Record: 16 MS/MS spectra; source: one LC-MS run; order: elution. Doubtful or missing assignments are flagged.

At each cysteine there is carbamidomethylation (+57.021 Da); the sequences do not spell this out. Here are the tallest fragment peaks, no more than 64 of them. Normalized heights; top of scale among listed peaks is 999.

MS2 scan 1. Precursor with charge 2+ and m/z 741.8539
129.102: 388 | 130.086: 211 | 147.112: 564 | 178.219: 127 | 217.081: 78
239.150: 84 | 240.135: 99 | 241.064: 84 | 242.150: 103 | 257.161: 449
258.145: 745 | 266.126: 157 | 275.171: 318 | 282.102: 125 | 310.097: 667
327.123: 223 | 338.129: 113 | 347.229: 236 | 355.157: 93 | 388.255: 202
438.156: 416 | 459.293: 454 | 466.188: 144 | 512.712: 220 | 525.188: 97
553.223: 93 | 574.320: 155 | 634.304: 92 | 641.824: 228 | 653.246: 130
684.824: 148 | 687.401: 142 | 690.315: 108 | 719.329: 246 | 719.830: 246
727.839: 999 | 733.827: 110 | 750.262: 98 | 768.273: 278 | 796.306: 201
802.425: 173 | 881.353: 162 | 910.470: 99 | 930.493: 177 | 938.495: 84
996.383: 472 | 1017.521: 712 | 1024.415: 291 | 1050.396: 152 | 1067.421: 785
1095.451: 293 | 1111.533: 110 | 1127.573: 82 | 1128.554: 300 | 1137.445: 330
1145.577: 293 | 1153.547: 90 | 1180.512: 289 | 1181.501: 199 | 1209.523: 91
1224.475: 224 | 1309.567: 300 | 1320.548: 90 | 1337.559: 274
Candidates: not identified
Part of the spectrum fits: DTNNEYREDSLK (2+, m/z 742.34): 147.112 y1+ | 217.081 b2+ | 347.229 y3+ | 1137.445 b9+ | 1153.547 y9+ | 1224.475 b10+ | 1337.559 b11+

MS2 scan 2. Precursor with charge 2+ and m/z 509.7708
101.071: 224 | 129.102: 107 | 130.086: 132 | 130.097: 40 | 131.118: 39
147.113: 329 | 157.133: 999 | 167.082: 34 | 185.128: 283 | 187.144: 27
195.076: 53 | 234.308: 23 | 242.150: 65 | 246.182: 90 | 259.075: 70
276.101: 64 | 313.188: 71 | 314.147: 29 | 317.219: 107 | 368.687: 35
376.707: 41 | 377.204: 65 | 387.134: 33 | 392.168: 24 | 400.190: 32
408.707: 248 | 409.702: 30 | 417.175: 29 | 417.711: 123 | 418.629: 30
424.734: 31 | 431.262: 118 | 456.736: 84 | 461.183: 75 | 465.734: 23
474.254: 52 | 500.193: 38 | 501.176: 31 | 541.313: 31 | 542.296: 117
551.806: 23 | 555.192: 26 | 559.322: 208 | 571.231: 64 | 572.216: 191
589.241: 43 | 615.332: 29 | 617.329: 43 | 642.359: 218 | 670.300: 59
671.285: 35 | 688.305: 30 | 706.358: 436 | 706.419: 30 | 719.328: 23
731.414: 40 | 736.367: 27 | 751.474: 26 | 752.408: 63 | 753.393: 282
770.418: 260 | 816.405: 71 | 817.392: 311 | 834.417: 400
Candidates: {"ALQM(ox)QNAVK": "confident, 99%"}
Fragment annotation: 101.071 imm Q | 129.102 y1-H2O+ | 130.086 y1-NH3+ | 147.113 y1+ | 157.133 a2+ | 185.128 b2+ | 242.150 int. LQ | 246.182 y2+ | 276.101 int. QM(ox) | 313.188 b3+ | 314.147 int. QNA | 317.219 y3+ | 417.711 y7++ | 431.262 y4+ | 461.183 int. M(ox)QNA | 474.254 y8++ | 542.296 y5-NH3+ | 559.322 y5+ | 642.359 y6-CH4SO+ | 706.358 y6+ | 770.418 y7-CH4SO+ | 817.392 y7-NH3+ | 834.417 y7+

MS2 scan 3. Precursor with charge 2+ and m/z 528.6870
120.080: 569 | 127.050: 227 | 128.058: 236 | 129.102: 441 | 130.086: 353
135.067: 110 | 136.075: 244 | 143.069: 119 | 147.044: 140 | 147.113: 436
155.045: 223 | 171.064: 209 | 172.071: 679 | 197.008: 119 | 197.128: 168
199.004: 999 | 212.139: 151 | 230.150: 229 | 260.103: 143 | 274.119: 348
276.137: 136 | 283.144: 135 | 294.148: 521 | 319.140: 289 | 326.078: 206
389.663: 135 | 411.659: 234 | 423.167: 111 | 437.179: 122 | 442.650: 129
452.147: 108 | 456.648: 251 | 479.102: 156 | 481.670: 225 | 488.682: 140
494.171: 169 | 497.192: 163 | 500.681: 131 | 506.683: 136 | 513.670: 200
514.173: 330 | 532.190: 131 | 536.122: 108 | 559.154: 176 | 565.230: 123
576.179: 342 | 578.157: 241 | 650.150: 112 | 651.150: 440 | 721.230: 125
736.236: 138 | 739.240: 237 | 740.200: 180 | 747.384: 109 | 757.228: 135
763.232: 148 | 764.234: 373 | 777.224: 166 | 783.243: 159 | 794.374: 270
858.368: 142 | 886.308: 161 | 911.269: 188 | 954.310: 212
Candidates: no peptide assigned

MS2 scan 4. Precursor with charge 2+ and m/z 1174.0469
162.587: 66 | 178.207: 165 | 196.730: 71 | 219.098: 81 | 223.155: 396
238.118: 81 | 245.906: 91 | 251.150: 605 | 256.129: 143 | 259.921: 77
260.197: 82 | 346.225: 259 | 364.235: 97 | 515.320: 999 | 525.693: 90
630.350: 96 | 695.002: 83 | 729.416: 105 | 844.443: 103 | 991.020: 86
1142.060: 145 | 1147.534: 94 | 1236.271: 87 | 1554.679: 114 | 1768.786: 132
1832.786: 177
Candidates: {"HLLTM(ox)TSGLDDSTDDVDPASLK": "probable, 90%"}
Fragment annotation: 223.155 a2+ | 238.118 int. PAS-H2O | 251.150 b2+ | 256.129 int. PAS | 260.197 y2+ | 346.225 b3-H2O+ | 364.235 b3+ | 515.320 y5+ | 630.350 y6+ | 729.416 y7+ | 844.443 y8+ | 1142.060 p-CH4SO++ | 1768.786 b17-CH4SO+ | 1832.786 b17+

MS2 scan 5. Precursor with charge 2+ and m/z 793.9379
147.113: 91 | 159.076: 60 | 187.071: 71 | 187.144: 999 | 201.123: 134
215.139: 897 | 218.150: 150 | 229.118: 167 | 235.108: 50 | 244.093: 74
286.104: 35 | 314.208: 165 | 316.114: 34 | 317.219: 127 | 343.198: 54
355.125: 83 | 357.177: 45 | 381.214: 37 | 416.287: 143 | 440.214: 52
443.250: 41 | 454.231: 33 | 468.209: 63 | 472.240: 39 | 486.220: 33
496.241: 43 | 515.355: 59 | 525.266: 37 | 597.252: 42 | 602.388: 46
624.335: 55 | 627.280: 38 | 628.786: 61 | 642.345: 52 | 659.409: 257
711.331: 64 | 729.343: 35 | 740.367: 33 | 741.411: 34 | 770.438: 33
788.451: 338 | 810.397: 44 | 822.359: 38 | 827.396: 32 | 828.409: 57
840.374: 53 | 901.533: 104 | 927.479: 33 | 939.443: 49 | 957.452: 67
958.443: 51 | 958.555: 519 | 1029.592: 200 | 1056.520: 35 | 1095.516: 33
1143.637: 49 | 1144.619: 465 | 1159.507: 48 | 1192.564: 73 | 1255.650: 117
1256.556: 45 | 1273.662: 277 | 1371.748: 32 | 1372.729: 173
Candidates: no peptide assigned
Part of the spectrum fits: TIVENAGLEGSVVVAK (2+, m/z 793.44): 147.113 y1+ | 215.139 b2+ | 218.150 y2+ | 314.208 b3+ | 317.219 y3+ | 416.287 y4+ | 443.250 b4+ | 515.355 y5+ | 602.388 y6+ | 659.409 y7+ | 788.451 y8+ | 901.533 y9+ | 927.479 b9+ | 958.555 y10+ | 1029.592 y11+ | 1143.637 y12+ | 1371.748 y14+

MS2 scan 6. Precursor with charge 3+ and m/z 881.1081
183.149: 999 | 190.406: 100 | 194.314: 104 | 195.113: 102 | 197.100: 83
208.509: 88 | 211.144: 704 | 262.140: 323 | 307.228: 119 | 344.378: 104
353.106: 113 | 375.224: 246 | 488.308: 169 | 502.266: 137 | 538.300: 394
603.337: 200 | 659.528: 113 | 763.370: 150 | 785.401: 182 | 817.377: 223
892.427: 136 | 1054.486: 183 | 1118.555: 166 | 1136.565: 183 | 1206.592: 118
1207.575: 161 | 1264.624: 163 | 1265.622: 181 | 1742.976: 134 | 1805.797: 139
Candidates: none found

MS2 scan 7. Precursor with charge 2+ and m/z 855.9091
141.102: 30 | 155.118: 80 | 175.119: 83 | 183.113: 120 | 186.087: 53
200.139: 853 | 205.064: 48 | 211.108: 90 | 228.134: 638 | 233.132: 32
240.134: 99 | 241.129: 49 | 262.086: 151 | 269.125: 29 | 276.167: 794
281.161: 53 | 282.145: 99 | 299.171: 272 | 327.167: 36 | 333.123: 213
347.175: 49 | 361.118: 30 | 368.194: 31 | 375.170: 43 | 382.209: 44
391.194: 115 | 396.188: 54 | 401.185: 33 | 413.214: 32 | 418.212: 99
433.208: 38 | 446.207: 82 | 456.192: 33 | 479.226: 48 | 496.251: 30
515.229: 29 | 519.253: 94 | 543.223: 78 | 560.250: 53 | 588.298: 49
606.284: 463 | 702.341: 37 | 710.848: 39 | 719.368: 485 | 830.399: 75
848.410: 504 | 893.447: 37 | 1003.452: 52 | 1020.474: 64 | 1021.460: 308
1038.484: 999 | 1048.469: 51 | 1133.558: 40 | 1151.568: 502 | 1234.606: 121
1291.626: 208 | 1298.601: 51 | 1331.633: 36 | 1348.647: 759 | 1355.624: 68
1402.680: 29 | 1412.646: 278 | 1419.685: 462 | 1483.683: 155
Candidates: no reliable match

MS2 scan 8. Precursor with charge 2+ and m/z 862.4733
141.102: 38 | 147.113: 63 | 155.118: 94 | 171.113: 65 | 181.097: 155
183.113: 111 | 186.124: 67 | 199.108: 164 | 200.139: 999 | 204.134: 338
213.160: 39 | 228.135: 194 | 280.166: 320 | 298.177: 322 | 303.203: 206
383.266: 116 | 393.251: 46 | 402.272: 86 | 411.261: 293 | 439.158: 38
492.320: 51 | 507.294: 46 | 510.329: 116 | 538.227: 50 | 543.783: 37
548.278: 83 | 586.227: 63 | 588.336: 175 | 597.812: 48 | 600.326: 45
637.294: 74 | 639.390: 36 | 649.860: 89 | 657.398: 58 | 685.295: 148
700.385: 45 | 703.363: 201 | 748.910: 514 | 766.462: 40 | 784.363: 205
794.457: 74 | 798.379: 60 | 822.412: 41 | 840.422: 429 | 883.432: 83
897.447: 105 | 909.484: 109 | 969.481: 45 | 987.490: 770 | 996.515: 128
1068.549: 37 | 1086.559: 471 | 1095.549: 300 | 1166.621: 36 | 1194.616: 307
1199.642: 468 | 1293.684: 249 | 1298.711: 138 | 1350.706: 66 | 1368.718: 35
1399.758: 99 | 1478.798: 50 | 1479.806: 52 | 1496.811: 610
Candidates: {"NIPLHRLFSQWQGK": "possible, 50%"}
Fragment annotation: 147.113 y1+ | 186.124 y2-H2O+ | 200.139 a2+ | 204.134 y2+ | 228.135 b2+ | 700.385 y11++ | 748.910 y12++ | 1399.758 y11+ | 1478.798 y12-H2O+ | 1479.806 y12-H2O+ iso1 | 1496.811 y12+

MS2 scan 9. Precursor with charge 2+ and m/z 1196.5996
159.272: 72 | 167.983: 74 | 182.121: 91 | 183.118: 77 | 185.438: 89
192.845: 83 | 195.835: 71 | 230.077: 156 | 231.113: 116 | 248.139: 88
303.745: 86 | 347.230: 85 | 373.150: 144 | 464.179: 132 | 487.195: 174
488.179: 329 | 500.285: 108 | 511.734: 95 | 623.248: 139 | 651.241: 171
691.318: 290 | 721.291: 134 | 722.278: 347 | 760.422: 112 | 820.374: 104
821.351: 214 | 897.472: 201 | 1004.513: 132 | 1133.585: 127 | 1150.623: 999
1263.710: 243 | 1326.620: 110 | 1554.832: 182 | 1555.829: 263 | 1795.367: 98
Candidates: {"QFNDYAVYQLPGVHNADITVK": "probable, 90%"}
Fragment annotation: 230.077 int. ND | 248.139 a2+ | 347.230 y3+ | 373.150 b3-NH3+ | 464.179 int. NDYA | 487.195 b4-H2O+ | 488.179 b4-NH3+ | 651.241 b5-NH3+ | 721.291 b6-H2O+ | 722.278 b6-NH3+ | 760.422 y7+ | 821.351 b7-NH3+ | 1150.623 y11+ | 1263.710 y12+ | 1554.832 y14+ | 1555.829 y14+ iso1

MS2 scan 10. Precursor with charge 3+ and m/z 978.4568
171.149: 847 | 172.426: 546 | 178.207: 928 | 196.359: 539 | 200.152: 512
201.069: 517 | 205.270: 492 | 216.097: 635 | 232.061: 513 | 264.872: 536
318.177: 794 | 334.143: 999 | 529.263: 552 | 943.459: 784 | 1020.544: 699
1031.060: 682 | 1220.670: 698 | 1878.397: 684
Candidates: {"M(ox)SVLNQNHNMFDEHTVLETVLM(ox)GNK": "possible, 55%"}
Fragment annotation: 318.177 y3+ | 334.143 b3+ | 1020.544 y9+ | 1220.670 y11+

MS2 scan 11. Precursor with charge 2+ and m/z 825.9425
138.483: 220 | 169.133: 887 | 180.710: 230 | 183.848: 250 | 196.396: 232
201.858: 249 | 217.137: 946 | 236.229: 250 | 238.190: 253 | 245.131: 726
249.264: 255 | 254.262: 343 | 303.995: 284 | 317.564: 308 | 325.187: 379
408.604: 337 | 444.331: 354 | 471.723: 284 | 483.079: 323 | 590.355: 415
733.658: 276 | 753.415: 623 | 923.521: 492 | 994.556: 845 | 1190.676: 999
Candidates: {"IMESPVAGIYGVVTSK": "probable, 90%"}
Fragment annotation: 217.137 a2+ | 245.131 b2+ | 325.187 int. PVAG | 590.355 y6+ | 753.415 y7+ | 923.521 y9+ | 994.556 y10+ | 1190.676 y12+

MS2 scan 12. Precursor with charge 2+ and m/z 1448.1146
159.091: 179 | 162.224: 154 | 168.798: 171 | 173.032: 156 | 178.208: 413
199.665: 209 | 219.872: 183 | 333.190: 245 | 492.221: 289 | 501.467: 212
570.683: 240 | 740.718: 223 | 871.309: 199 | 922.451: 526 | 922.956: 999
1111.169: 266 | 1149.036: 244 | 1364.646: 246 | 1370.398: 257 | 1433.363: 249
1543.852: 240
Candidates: no reliable match

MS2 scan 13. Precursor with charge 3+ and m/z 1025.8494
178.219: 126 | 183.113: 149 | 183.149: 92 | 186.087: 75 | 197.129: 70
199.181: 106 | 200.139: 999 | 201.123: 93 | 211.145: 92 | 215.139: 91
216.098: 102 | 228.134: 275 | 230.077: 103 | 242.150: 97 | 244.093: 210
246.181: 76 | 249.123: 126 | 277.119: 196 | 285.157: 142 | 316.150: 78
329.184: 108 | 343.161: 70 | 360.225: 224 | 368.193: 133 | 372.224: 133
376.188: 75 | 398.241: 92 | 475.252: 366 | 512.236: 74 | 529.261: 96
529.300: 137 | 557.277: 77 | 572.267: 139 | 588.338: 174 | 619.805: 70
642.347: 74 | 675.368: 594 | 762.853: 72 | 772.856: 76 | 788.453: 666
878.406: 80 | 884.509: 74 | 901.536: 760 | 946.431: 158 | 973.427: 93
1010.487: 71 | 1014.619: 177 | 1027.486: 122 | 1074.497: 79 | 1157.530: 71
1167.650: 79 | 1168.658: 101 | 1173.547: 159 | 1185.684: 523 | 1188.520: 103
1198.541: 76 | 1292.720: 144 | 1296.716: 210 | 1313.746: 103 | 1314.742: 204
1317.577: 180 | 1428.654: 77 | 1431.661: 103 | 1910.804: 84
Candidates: unassigned

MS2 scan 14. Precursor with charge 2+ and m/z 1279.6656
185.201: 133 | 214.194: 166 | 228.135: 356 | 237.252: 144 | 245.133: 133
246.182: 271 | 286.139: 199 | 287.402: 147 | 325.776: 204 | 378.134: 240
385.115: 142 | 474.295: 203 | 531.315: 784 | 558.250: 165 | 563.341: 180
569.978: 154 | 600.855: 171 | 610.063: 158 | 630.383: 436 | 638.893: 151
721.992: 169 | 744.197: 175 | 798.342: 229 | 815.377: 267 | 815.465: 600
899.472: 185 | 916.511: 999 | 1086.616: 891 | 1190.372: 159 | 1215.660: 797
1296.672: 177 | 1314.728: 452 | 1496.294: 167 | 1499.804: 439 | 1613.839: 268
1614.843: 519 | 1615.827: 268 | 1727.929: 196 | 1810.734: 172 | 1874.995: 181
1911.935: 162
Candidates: {"LNLNTM(ox)ELNGQVEGITGQVGDIVK": "confident, 99%"}
Fragment annotation: 228.135 b2+ | 246.182 y2+ | 286.139 int. VEG | 378.134 int. TM(ox)E | 474.295 y4+ | 531.315 y5+ | 630.383 y6+ | 815.465 y8+ | 916.511 y9+ | 1086.616 y11+ | 1215.660 y12+ | 1314.728 y13+ | 1499.804 y15+ | 1613.839 y16+ | 1614.843 y16+ iso1

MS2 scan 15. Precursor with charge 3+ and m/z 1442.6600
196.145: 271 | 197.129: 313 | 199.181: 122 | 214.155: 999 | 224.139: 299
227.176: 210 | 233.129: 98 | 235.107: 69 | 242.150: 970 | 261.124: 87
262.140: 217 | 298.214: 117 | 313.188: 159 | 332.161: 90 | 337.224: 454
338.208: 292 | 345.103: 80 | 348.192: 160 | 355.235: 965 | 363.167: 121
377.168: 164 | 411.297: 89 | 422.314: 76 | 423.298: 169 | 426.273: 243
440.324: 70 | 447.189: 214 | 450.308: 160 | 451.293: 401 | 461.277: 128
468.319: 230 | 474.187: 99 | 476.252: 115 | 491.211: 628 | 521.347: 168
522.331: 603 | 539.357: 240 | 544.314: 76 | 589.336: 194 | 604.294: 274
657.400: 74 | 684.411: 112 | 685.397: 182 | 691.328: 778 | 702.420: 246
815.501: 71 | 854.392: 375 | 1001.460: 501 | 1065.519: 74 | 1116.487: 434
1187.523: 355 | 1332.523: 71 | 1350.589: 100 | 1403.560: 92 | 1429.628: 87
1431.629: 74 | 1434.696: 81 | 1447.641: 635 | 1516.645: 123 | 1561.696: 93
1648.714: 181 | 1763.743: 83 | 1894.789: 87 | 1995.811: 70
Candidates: {"QILIAYITGATNGWDHNYDALTMDSNPYADFYSINDDK": "confident, 99%"}
Fragment annotation: 199.181 int. IL-CO | 214.155 a2+ | 224.139 b2-H2O+ | 227.176 int. IL | 233.129 int. PY-CO | 235.107 int. AY | 242.150 b2+ | 261.124 int. PY | 262.140 y2+ | 298.214 int. LIA | 332.161 int. PYA | 337.224 b3-H2O+ | 338.208 b3-NH3+ | 345.103 int. NDD | 348.192 int. IAY | 355.235 b3+ | 377.168 y3+ | 411.297 int. ILIA | 440.324 a4+ | 447.189 int. PYAD | 450.308 b4-H2O+ | 451.293 b4-NH3+ | 461.277 int. LIAY | 468.319 b4+ | 474.187 y4-NH3+ | 491.211 y4+ | 521.347 b5-H2O+ | 522.331 b5-NH3+ | 539.357 b5+ | 604.294 y5+ | 684.411 b6-H2O+ | 685.397 b6-NH3+ | 691.328 y6+ | 702.420 b6+ | 815.501 b7+ | 854.392 y7+ | 1001.460 y8+ | 1116.487 y9+ | 1187.523 y10+ | 1350.589 y11+ | 1429.628 y12-H2O+ | 1447.641 y12+ | 1561.696 y13+ | 1648.714 y14+ | 1763.743 y15+ | 1894.789 y16+

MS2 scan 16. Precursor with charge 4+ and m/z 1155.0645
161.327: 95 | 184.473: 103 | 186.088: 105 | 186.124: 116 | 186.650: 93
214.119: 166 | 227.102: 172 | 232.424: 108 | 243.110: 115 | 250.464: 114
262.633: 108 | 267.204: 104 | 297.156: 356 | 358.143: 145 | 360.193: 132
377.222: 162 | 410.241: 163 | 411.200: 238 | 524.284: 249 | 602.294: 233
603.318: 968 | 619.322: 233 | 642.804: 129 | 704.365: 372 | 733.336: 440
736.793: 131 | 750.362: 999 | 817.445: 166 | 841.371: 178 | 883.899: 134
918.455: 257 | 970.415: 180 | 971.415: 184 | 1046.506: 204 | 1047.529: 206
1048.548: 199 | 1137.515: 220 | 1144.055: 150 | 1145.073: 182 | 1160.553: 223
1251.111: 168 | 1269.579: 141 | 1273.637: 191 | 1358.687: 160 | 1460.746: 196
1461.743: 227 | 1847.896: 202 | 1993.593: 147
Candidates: {"KYNNVMPAQNLSDDEIANVLTYIYNSWGNNKTEITPEMVK": "probable, 90%"}
Fragment annotation: 186.088 int. AN | 186.124 int. NV-CO | 214.119 int. NV | 227.102 int. PE | 243.110 int. QN | 297.156 int. PAQ | 358.143 int. PEM | 360.193 y3-NH3+ | 377.222 y3+ | 411.200 int. PAQN | 524.284 int. PAQNL | 602.294 b5-NH3+ | 603.318 y5+ | 619.322 b5+ | 704.365 y6+ | 733.336 b6-NH3+ | 750.362 b6+ | 817.445 y7+ | 918.455 b8+ | 1046.506 b9+ | 1047.529 y9+ | 1144.055 y19++ | 1160.553 b10+ | 1251.111 y21++ | 1273.637 b11+ | 1460.746 y13+ | 1461.743 y13+ iso1 | 1847.896 y16+

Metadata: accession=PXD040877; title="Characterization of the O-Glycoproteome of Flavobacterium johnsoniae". The sample is from Flavobacterium johnsoniae UW101. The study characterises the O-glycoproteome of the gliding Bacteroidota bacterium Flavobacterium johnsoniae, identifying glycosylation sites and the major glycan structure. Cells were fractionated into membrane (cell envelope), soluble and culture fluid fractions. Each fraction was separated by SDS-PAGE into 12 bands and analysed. The enzyme used for digestion was trypsin. Acquired on Orbitrap Fusion Lumos.